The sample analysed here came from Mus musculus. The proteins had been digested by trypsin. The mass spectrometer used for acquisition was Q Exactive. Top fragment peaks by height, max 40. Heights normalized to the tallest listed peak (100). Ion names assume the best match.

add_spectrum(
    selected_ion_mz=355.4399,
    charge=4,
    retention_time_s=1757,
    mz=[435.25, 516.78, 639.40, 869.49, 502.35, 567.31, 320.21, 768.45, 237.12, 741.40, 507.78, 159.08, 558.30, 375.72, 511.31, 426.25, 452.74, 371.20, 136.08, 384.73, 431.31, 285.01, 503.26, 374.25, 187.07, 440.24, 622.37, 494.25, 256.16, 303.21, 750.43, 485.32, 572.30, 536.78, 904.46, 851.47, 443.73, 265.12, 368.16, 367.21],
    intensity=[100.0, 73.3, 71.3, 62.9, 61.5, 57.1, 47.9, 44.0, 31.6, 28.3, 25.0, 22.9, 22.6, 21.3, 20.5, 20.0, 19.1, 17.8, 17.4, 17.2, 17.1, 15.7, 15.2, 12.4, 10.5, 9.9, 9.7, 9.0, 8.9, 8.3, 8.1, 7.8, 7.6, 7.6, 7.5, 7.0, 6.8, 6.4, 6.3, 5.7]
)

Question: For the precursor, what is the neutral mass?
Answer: 1417.730 Da [(m/z − 1.00728) × 4].

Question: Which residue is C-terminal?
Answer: The residue is lysine (K).

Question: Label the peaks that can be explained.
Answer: y2 +RK = 303.21; y3 +K = 431.31; y4 +A = 502.35; y5 +H = 639.40; y5^2+ = 320.21; y6 +E = 768.45; y6^2+ = 384.73; y7 +T = 869.49; y7^2+ = 435.25; y8^2+ +Y = 516.78; y9^2+ +T = 567.31; b2 +DA = 187.07; y4-17 = 485.32; y6-18^2+ = 375.72; y7-18^2+ = 426.25; y8-18^2+ = 507.78; y9-18^2+ = 558.30; a2 = 159.08; internal TY-28 = 237.12; internal TY = 265.12; internal TEH = 368.16; immonium Y = 136.08

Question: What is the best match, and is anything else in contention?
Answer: DAVTYTEHAKRK
Posterior probability: 0.99